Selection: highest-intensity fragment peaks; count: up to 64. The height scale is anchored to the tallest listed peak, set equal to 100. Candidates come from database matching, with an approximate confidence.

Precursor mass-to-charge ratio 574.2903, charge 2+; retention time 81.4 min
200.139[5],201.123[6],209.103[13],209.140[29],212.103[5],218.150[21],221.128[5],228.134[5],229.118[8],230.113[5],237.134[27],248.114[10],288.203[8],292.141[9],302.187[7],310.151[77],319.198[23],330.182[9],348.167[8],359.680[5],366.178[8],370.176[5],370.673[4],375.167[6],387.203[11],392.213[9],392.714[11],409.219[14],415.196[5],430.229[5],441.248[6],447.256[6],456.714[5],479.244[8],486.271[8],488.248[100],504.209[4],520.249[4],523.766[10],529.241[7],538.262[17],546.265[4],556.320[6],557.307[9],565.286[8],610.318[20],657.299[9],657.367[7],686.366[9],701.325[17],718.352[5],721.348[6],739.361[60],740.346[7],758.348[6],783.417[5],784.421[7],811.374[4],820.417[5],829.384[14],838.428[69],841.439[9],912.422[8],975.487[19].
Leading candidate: TAHVEYQTAK, 99%
Formula: C50H78N14O17 | Calculated mass: 1146.5669 Da | Intensity explained: 77% | Backbone bonds with an ion: 8 of 9 | Protein: Elongation factor Tu (tuf, Q8KAH0) | Residues: 65-74 | Organism: Chlorobaculum tepidum | Peptide ends: one end was not made by the enzyme | Residues whose order the peaks leave open: A9-K10
Interpreted peaks: 218.15: y2; 319.20: y3; 447.26: y4; 610.32: y5; 739.36: y6; 838.43: y7; 975.49: y8; 488.25: y8 2+; 523.77: y9 2+; 310.15: b3; 409.22: b4; 538.26: b5; 701.33: b6; 829.38: b7; 415.20: b7 2+; 200.14: y2-H2O; 201.12: y2-NH3; 430.23: y4-NH3; 721.35: y6-H2O; 820.42: y7-H2O; 479.24: y8-H2O 2+; 292.14: b3-H2O; 520.25: b5-H2O; 811.37: b7-H2O; 912.42: b8-H2O; 456.71: b8-H2O 2+; 565.29: precursor-H2O 2+; 209.10: internal AH; 209.14: internal HV-CO; 212.10: internal QT-H2O; 229.12: internal VE; 230.11: internal QT; 237.13: internal HV; 348.17: internal HVE-H2O; 366.18: internal HVE; 529.24: internal HVEY

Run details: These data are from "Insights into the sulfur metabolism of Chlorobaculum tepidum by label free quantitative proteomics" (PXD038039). Sample source (organism): Chlorobaculum tepidum TLS. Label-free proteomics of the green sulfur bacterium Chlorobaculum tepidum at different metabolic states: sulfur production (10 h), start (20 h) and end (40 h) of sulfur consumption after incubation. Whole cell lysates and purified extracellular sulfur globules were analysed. Cleavage enzyme: trypsin. The fragments were produced by HCD.